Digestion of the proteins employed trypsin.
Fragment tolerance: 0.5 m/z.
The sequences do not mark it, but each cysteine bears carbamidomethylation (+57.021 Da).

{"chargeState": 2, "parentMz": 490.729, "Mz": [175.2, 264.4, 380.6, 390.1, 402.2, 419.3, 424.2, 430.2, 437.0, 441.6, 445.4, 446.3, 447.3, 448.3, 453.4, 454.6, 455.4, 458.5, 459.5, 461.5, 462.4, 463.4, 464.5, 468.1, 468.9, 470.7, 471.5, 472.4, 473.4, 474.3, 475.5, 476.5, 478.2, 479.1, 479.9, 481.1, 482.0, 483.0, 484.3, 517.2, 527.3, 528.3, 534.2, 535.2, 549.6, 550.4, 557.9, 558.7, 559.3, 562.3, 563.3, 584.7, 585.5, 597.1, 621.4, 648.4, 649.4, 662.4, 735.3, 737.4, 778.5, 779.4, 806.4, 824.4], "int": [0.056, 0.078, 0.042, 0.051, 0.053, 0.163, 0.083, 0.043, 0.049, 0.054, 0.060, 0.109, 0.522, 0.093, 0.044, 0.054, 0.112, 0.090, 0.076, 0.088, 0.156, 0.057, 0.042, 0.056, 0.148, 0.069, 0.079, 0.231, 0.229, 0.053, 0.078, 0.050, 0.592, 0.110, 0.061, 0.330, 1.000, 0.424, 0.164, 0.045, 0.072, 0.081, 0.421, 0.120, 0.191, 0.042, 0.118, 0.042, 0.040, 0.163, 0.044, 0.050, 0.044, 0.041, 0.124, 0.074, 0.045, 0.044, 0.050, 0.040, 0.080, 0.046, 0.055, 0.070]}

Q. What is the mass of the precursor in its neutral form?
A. By the relation M = (m/z − 1.00728) × 2, M is 979.443 Da.

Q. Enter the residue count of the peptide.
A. Length: 8 residues.

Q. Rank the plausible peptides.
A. RFDDSNAR [confident, 99%]

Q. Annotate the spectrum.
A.
mz,ion
175.2,y1
447.3,y4
562.3,y5
824.4,y7
419.3,b3
534.2,b4
621.4,b5
735.3,b6
402.2,b3-NH3
517.2,b4-NH3
482.0,precursor-H2O^2+
448.3,y4 M+1
535.2,b4 M+1
563.3,y5 M+1

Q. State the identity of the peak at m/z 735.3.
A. The signal at m/z 735.3 is annotated b6: the first 6 residues (RFDDSN), charge 1+.

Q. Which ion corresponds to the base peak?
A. The identity of the m/z 482.0 peak is precursor-H2O^2+: the whole peptide after loss of water.